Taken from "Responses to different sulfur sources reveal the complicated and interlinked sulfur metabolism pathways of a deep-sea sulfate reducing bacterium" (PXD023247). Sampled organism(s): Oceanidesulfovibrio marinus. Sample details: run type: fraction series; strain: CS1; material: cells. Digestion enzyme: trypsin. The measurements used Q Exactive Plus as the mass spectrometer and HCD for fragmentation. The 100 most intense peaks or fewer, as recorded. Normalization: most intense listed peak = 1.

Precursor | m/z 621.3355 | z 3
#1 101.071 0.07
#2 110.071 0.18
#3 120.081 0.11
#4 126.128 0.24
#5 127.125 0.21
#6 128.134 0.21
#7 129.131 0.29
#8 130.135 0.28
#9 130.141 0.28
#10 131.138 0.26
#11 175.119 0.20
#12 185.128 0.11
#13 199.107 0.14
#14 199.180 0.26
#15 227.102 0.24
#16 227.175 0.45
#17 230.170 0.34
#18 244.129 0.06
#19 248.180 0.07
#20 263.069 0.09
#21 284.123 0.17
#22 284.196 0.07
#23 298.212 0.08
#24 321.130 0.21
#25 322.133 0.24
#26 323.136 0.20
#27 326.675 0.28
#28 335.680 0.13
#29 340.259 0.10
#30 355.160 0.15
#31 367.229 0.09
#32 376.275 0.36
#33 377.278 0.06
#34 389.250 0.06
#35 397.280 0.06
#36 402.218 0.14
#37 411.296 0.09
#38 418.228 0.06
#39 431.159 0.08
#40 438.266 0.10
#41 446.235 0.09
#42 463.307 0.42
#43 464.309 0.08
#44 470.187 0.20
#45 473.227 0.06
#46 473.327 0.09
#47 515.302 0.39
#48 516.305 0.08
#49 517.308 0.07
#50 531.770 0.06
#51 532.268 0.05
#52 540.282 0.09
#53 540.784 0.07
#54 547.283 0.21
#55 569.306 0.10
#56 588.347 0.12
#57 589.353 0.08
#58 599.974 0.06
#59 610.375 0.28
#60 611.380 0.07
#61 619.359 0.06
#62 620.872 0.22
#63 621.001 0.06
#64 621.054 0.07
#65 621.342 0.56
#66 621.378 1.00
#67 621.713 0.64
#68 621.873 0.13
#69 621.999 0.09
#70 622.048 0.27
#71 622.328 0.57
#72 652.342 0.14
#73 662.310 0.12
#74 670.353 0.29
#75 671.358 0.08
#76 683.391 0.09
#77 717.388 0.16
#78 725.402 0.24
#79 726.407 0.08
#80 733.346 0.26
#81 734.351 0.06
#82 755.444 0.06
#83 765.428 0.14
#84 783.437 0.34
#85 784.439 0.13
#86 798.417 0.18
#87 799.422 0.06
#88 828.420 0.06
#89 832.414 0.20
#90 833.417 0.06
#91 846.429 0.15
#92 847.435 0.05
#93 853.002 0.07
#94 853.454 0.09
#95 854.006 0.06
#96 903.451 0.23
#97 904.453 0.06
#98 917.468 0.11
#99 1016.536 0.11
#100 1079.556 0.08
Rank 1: [TMT6plex]-HAMTLPEQDFSK[TMT6plex]
Confidence: 99%
Mass error: +2.0 ppm; Matched intensity: 40%; Bonds covered: 10 of 11; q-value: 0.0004; Observed mass: 1860.985 Da
Peak identities: {"101.071": "imm Q", "110.071": "imm H", "120.081": "imm F", "126.128": "tag reporter", "127.125": "tag reporter", "128.134": "tag reporter", "129.131": "tag reporter", "130.135": "tag reporter", "130.141": "tag reporter", "131.138": "tag reporter", "230.170": "whole tag", "326.675": "b4-H2O 2+", "335.680": "b4 2+", "355.160": "PEQ internal", "367.229": "b1", "376.275": "y1", "377.278": "y1 isotope", "418.228": "y5-H2O 2+", "438.266": "b2", "463.307": "y2", "464.309": "y2 isotope", "470.187": "PEQD internal", "531.770": "y7-NH3 2+", "532.268": "y7-NH3 2+ isotope", "540.282": "y7 2+", "540.784": "y7 2+ isotope", "569.306": "b3", "610.375": "y3", "611.380": "y3 isotope", "652.342": "b4-H2O", "670.353": "b4", "671.358": "b4 isotope", "725.402": "y4", "726.407": "y4 isotope", "755.444": "a5", "765.428": "b5-H2O", "783.437": "b5", "784.439": "b5 isotope", "853.454": "y5", "1079.556": "y7"}